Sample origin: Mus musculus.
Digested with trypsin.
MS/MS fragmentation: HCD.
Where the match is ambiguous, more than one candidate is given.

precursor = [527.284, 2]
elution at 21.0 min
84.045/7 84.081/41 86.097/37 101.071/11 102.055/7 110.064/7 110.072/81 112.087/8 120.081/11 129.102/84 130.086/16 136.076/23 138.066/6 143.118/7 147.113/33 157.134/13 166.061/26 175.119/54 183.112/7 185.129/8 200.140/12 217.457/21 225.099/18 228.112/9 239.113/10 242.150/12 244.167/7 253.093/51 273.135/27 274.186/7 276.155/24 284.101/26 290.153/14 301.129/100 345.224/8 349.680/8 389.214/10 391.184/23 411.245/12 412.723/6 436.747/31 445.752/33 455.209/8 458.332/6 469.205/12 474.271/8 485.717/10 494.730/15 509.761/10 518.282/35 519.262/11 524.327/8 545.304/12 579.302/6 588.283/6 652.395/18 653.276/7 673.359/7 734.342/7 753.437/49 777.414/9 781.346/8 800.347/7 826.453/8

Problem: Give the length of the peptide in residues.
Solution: Residues: 8.

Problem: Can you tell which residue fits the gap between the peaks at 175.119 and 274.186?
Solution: A difference of 99.067 is observed; it matches valine (V), residue mass 99.068.

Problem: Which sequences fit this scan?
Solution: YHTQIHVR, 0.99

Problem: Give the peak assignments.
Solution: [(84.045, "imm Q-NH3"), (86.097, "imm L/I"), (101.071, "imm Q"), (110.072, "imm H"), (112.087, "imm R-NH3"), (136.076, "imm Y"), (175.119, "y1"), (239.113, "int(HT)"), (242.150, "int(QI)"), (273.135, "a2"), (274.186, "y2"), (301.129, "b2"), (411.245, "y3"), (436.747, "y7-H2O^2+"), (445.752, "y7^2+"), (518.282, "p-H2O^2+"), (524.327, "y4"), (652.395, "y5"), (753.437, "y6")]

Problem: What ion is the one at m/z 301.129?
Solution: m/z 301.129 = b2; the first 2 residues (YH), charge 1+.

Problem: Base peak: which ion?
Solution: Peak m/z 301.129 -> b2: the first 2 residues (YH), charge 1+.